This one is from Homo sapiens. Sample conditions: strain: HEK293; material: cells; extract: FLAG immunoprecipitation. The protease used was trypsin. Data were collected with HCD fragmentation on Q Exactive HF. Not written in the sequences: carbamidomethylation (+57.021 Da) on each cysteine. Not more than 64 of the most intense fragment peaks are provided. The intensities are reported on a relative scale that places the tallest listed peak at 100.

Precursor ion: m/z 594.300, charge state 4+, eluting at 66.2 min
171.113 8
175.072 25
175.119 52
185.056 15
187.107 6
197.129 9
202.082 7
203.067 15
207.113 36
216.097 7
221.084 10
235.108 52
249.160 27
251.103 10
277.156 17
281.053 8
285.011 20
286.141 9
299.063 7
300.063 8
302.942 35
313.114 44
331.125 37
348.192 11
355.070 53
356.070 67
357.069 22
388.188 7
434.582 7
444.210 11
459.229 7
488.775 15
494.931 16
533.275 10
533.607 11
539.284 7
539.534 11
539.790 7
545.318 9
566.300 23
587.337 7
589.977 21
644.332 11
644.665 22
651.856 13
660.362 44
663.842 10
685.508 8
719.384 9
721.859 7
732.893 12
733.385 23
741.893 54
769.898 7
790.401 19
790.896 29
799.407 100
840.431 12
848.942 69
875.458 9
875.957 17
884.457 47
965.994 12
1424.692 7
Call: DSQLYAVDYETLTRPFSGRR
P(correct): 0.99
Also possible: none found
Molecular formula: C104H160N30O34 | Backbone bonds with an ion: 11 of 19 | Protein match: Small ribosomal subunit protein mS34 (MRPS34, P82930) | Location: 30-49 | Taxon: Homo sapiens | Residues the ladder does not order: D1-S2, E10-T11, T13-R19
Ion assignments: 175.119 (y1); 488.775 (y8²⁺); 545.318 (y9²⁺); 660.362 (y11²⁺); 741.893 (y12²⁺); 494.931 (y12³⁺); 799.407 (y13²⁺); 533.275 (y13³⁺); 848.942 (y14²⁺); 566.300 (y14³⁺); 884.457 (y15²⁺); 589.977 (y15³⁺); 965.994 (y16²⁺); 644.332 (y16³⁺); 203.067 (b2); 331.125 (b3); 444.210 (b4); 651.856 (y11-NH3²⁺); 732.893 (y12-H2O²⁺); 733.385 (y12-NH3²⁺); 790.401 (y13-H2O²⁺); 790.896 (y13-NH3²⁺); 840.431 (y14-NH3²⁺); 875.458 (y15-H2O²⁺); 185.056 (b2-H2O); 313.114 (b3-H2O); 175.072 (a2); 171.113 (int. AV); 207.113 (int. YA-CO); 216.097 (int. SQ); 235.108 (int. YA); 249.160 (int. LY-CO); 277.156 (int. LY); 286.141 (int. AVD); 348.192 (int. LYA); 533.607 (y13³⁺+i); 644.665 (y16³⁺+i); 875.957 (y15-H2O²⁺+i)